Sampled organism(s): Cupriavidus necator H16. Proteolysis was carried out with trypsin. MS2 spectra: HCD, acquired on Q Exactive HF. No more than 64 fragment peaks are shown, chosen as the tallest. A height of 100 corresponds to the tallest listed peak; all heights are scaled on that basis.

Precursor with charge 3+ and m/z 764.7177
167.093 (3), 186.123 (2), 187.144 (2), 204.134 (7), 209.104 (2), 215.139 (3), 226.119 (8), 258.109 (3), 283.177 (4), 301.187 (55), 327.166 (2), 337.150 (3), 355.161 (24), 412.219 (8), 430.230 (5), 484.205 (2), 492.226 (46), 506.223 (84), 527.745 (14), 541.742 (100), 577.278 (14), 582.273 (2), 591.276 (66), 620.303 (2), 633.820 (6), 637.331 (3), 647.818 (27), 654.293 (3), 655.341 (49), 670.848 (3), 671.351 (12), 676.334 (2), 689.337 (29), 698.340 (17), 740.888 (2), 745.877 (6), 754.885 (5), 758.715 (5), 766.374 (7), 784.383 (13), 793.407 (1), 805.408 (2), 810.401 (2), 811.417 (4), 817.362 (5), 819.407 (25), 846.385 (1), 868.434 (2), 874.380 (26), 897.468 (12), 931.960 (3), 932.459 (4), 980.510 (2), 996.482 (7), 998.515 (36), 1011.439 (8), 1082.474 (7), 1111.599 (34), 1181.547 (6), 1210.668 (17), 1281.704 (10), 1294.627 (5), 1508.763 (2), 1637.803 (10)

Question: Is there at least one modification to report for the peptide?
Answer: Yes, the peptide is modified: cyclisation to pyroglutamate on the N-terminus.

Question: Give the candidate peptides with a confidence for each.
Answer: (-17.03)-QSGGRGQYGHAVITLEPQEPGK, 99%

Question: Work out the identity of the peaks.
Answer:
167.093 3 unassigned
186.123 2 y2-H2O
187.144 2 int IT-CO
204.134 7 y2
209.104 2 int HA
215.139 3 int IT
226.119 8 int PQ
258.109 3 int QE
283.177 4 y3-H2O
301.187 55 y3
327.166 2 unassigned
337.150 3 int EPQ-H2O
355.161 24 int EPQ
412.219 8 y4-H2O
430.230 5 y4
484.205 2 int EPQE
492.226 46 unassigned
506.223 84 b10++
527.745 14 unassigned
541.742 100 b11++
577.278 14 unassigned
582.273 2 b12-H2O++
591.276 66 b12++
620.303 2 unassigned
633.820 6 unassigned
637.331 3 y6-H2O
647.818 27 b13++
654.293 3 b7
655.341 49 y6
670.848 3 unassigned
671.351 12 unassigned
676.334 2 unassigned
689.337 29 b14-H2O++
698.340 17 b14++
740.888 2 unassigned
745.877 6 b15-H2O++
754.885 5 b15++
758.715 5 precursor-H2O+++
766.374 7 y7-H2O
784.383 13 y7
793.407 1 unassigned
805.408 2 unassigned
810.401 2 b16-H2O++
811.417 4 y15-NH3++
817.362 5 b8
819.407 25 b16++
846.385 1 a9
868.434 2 unassigned
874.380 26 b9
897.468 12 y8
931.960 3 b18++
932.459 4 b18++ 13C
980.510 2 y9-H2O
996.482 7 b19++
998.515 36 y9
1011.439 8 b10
1082.474 7 b11
1111.599 34 y10
1181.547 6 b12
1210.668 17 y11
1281.704 10 y12
1294.627 5 b13
1508.763 2 b15
1637.803 10 b16

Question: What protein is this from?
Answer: Elongation factor G (fusA, Q0K611), residues 508 to 529.

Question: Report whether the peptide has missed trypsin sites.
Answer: Missed after R5; count 1.

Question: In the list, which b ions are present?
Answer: b7, b8, b9, b10, b11, b12, b13, b14, b15, b16, b18 and b19.

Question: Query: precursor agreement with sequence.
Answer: The error is +0.8 ppm, given a calculated m/z of 764.7171.